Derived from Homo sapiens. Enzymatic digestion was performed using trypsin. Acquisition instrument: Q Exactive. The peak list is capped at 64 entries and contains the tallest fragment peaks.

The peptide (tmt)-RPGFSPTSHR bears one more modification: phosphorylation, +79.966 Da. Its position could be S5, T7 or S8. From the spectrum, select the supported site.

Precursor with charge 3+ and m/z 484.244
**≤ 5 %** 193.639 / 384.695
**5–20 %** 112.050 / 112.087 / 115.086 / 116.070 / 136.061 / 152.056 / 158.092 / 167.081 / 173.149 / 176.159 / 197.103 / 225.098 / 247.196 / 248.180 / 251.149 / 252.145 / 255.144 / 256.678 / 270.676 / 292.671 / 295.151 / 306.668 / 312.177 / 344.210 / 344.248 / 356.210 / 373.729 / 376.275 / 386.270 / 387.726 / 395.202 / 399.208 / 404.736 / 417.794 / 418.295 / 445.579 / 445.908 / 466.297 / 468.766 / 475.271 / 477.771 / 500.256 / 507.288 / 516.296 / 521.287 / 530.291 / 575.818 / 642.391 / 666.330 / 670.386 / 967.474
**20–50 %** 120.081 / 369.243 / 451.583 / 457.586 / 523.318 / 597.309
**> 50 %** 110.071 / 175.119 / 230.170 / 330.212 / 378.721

The residue carrying it is S5: (tmt)-RPGFS(ph)PTSHR. Ion evidence (y4 at 500.256 and y5 at 597.309) fits S5, not T7. Ion(s) y3 at 399.208, y4 at 500.256 and y5 at 597.309: match for S5, no match for S8.

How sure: 99%
Peak identities: [(175.119, "y1 +R"), (312.177, "y2 +H"), (399.208, "y3 +S"), (500.256, "y4 +T"), (597.309, "y5 +P"), (386.270, "b1 +(tmt)-R"), (193.639, "b1^2"), (270.676, "b3^2 +PG"), (344.210, "b4^2 +F"), (158.092, "y1-NH3"), (295.151, "y2-NH3"), (666.330, "y6-H3PO4"), (967.474, "y9-H3PO4"), (466.297, "b2-NH3"), (523.318, "b3-NH3"), (670.386, "b4-NH3"), (378.721, "b5-H3PO4^2"), (477.771, "b7-H3PO4^2"), (521.287, "b8-H3PO4^2"), (451.583, "p-H3PO4^3"), (197.103, "int SH-CO"), (225.098, "int SH"), (110.071, "immonium H"), (112.087, "immonium R-NH3"), (120.081, "immonium F"), (230.170, "cleaved tag")]